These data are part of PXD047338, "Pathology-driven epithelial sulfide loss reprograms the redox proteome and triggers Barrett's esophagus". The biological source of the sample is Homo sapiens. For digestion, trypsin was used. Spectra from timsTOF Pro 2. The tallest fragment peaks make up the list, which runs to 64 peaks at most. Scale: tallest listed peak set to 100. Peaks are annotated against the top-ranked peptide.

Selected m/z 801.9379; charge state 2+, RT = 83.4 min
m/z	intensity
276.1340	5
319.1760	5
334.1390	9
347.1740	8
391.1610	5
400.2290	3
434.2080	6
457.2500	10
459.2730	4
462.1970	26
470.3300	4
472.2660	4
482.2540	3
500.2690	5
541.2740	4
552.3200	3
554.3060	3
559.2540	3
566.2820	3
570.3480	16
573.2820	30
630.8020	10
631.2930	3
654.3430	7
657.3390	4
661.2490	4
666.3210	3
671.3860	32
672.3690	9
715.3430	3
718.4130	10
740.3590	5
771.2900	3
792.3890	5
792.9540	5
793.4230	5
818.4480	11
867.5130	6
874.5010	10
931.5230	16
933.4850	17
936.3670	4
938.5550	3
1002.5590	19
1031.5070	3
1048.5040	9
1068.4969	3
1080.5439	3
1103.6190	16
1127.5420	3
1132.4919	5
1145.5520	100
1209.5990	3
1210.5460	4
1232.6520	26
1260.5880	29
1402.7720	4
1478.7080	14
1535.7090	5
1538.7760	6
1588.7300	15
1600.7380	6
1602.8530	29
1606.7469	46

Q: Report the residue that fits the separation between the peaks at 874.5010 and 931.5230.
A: Peak-to-peak difference 57.0220; matches glycine (G), residue mass 57.0215.

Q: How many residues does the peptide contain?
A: Residue count: 16.

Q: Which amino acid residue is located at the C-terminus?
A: Lysine, K.

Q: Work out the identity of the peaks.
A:
470.3300 y4
718.4130 y6 +M[+15.9949]T
874.5010 y8 +GV
931.5230 y9 +G
1002.5590 y10 +A
1103.6190 y11 +T
1232.6520 y12 +E
1402.7720 y14 +GI
500.2690 b5
482.2540 b5-18
654.3430 b7-18
793.4230 precursor-17(2+)

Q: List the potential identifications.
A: SLGIETAGGVM[+15.9949]TPLIK
Match confidence: 0.99

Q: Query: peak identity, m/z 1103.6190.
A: m/z 1103.6190 is assigned as y11, that is, the last 11 residues (TAGGVMTPLIK), charge 1+.

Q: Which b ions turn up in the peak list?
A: b5.

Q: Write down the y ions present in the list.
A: y4, y6, y8, y9, y10, y11, y12 and y14.

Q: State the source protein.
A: Heat shock-related 70 kDa protein 2 (HSPA2, P54652), residues 403 to 418.